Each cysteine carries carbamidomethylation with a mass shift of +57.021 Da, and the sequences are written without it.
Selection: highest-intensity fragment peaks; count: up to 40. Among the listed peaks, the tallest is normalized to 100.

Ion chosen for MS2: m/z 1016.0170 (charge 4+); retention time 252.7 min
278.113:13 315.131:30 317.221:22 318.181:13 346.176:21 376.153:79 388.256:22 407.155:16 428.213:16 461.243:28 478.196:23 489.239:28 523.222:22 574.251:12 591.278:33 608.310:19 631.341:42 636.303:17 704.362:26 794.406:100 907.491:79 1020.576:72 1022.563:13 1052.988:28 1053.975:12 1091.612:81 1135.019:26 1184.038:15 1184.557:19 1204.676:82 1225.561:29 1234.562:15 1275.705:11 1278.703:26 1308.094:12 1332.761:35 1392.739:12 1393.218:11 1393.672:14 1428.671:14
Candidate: LMEDLDRNKDQEVNFQEYVTFLGALALIYNEALKG with an M+1 precursor, 90%
Elemental formula: C182H283N45O58S
Cleavages seen: 14 of 34
What each peak is:
  278.113 int(YN)
  315.131 int(NEA)
  317.221 y(3)
  318.181 int(FLG)
  346.176 a(3)
  388.256 y(4)
  407.155 int(YNE)
  428.213 b(7)-H2O++
  478.196 int(YNEA)
  631.341 y(6)
  794.406 y(7)
  907.491 y(8)
  1020.576 y(9)
  1052.988 b(17)++
  1091.612 y(10)
  1184.038 b(19)++
  1204.676 y(11)
  1225.561 b(20)-H2O++
  1234.562 b(20)++
  1275.705 y(12)
  1308.094 b(21)++
  1332.761 y(13)
  1428.671 b(24)++

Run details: Organism(s): Homo sapiens. Sample details: material: cell line; strain: CAOV3. Fragmentation used: HCD.